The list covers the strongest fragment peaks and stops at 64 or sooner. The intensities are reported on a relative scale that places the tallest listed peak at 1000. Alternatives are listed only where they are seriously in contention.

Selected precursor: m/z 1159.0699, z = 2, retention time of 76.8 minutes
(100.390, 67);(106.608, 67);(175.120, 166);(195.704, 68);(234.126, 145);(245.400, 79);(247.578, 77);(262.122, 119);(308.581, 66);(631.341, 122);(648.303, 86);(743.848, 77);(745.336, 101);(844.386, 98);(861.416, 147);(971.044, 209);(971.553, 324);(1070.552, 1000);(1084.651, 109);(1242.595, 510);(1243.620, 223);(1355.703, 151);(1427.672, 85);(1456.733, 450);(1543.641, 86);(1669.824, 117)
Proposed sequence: NFGSEINVTIGDPLNDDLIDR 90%
Elemental formula: C99H157N27O37
Calculated mass: 2316.1234 Da
Error: +0.8 ppm
Matched intensity: 65%
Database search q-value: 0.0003
Protein's organism: Saccharomyces cerevisiae
Observed mass: 2316.125 Da
Order not fixed by the main ion series: N1-F2, G3-I6, N7-V8, G11-D12, P13-D16, D17-D20
Labelled peaks: 175.12 -> y1, 234.13 -> a2, 262.12 -> b2, 631.34 -> y5, 648.30 -> b6, 844.39 -> b8-NH3, 861.42 -> b8, 1070.55 -> y9, 1242.60 -> y11, 1355.70 -> y12, 1456.73 -> y13, 1669.82 -> y15

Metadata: The sample was prepared from Saccharomyces cerevisiae. The sample: material: mitochondria; genotype: wild type; method: Orbitrap Exploris 480, DDA positive mode. The protease here was trypsin. How were the ions fragmented? By HCD.